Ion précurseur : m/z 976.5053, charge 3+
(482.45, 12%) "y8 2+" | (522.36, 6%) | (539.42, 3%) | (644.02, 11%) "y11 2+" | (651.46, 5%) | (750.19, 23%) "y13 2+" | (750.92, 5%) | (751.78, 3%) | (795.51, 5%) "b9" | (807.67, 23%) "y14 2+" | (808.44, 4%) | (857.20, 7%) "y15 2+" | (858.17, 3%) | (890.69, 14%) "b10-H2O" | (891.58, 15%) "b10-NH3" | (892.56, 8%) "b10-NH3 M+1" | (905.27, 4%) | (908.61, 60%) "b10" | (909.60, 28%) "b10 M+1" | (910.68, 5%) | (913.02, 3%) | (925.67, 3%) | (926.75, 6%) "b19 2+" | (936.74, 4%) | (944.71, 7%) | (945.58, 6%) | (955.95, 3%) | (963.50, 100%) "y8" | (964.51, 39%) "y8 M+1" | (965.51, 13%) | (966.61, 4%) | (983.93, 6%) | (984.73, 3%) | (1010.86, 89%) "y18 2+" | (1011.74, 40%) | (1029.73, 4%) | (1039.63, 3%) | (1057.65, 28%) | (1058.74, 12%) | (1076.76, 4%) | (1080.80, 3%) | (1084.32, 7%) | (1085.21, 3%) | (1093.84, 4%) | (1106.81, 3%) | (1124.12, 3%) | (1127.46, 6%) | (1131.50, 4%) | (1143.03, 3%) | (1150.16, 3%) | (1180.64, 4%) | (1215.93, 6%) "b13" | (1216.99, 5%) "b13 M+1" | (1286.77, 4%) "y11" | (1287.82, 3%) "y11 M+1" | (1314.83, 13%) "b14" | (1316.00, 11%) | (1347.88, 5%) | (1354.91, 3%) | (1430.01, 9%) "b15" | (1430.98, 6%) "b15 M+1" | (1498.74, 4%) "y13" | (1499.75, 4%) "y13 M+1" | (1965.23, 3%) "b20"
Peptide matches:
1) LIAGPAANSLPPIVDPDPLIPC[+57.0215]DLMDGR 90%
Mods: carbamidomethylation on C22
Molecular formula: C129H211N33O40S2
Explained intensity: 67%
Cleavages seen: 8 of 27
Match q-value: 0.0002
Protein match: Histone acetyltransferase p300 (EP300, Q09472)
Taxon: Homo sapiens
Neutral mass: 2926.494 Da

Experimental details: Digestion of the proteins employed trypsin. Acquisition details: instrument LTQ Orbitrap Elite, fragmentation CID. The fragment scans are low resolution (about ±0.5 m/z).